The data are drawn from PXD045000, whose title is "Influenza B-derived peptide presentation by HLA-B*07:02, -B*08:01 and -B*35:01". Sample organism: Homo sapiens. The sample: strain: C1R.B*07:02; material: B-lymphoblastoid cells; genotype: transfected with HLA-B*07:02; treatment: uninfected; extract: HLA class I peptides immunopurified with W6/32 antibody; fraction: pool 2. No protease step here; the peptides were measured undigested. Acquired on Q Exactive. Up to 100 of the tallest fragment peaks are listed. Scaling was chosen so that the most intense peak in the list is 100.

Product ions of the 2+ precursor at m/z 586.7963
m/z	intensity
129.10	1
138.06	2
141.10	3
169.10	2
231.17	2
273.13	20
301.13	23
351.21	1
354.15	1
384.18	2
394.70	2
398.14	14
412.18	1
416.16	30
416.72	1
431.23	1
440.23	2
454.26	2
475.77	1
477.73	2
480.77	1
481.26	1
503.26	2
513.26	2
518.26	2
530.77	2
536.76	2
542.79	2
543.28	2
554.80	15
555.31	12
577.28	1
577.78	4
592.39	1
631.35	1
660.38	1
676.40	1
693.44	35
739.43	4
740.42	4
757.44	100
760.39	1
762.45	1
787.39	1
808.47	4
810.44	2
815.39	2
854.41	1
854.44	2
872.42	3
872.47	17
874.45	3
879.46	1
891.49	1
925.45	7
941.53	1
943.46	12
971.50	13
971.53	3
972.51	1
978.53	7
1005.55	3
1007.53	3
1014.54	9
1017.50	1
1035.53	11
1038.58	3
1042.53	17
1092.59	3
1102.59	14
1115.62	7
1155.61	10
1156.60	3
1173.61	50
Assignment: HYDPPRKLM[+15.9949]
Confidence: near certain, 99%
Mods: oxidation on M9 | Formula: C52H81N15O14S | Calculated mass: 1171.5808 Da | Mass error: -2.4 ppm | Bonds covered: 5 of 8 | Measured neutral mass: 1171.578 Da | Stretches of unproven order: P5-L8
Assigned peaks: 660.38 y5 | 757.44 y6 | 872.47 y7 | 1035.53 y8 | 518.26 y8²⁺ | 301.13 b2 | 416.16 b3 | 1007.53 b8 | 693.44 y6-CH4SO | 740.42 y6-NH3 | 808.47 y7-CH4SO | 971.53 y8-CH4SO | 1017.50 y8-H2O | 398.14 b3-H2O | 273.13 a2 | 554.80 precursor-CH4SO²⁺ | 351.21 internal PPR | 592.39 internal PPRKL
Probable co-eluting peptide: APNEKM[+15.9949]KQVL/2 at m/z 587.32, with 169.10 b2 | 231.17 y2 | 762.45 y6 | 891.49 y7 | 943.46 b8 | 1042.53 b9 | 1102.59 y9